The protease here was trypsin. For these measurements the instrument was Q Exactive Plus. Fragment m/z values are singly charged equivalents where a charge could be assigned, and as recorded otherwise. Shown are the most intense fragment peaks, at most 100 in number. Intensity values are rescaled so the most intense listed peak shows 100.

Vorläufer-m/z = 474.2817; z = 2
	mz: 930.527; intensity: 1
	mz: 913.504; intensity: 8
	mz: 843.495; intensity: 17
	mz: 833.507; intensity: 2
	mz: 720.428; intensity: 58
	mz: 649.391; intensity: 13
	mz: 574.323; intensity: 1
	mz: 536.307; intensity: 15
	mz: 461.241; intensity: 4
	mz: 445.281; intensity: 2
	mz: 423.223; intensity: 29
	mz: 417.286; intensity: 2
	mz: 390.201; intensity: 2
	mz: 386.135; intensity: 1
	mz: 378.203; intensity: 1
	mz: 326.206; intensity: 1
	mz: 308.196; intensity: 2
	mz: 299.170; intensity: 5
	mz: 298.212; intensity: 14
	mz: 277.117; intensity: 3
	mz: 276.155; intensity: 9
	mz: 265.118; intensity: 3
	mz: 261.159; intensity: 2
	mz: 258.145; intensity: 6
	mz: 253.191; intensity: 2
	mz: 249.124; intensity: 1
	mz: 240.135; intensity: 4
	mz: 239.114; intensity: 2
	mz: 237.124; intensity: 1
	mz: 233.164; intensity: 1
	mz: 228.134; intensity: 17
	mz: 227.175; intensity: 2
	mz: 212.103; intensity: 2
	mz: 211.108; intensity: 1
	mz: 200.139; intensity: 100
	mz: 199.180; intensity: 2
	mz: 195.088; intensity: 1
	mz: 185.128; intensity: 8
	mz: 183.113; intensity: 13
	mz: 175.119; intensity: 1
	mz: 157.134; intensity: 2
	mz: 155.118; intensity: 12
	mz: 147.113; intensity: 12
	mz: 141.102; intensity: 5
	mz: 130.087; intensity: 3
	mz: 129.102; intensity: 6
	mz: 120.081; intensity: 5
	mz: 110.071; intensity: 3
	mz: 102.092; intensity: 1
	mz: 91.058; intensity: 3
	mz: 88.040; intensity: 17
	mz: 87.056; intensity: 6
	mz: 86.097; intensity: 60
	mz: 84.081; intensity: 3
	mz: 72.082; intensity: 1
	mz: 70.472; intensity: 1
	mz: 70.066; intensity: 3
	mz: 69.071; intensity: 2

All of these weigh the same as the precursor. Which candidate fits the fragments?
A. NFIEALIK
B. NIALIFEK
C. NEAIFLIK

Choice B (NIALIFEK). How many b and y ions match? 2 for A, 9 for B and 2 for C.

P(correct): 99%
Matched peaks:
imm. K-NH3 84.08
imm. L/I 86.10
a1 87.06
imm. F 120.08
y1-H2O 129.10
y1-NH3 130.09
y1 147.11
internal-IA-CO 157.13
internal-IA 185.13
internal-LI-CO 199.18
a2 200.14
b2-NH3 211.11
internal-LI 227.18
b2 228.13
internal-IF-CO 233.16
internal-FE-CO 249.12
y2-H2O 258.15
internal-IF 261.16
y2 276.16
internal-FE 277.12
internal-IAL 298.21
b3 299.17
internal-IFE 390.20
y3 423.22
internal-ALIF 445.28
y4 536.31
y5 649.39
y6 720.43
y7 833.51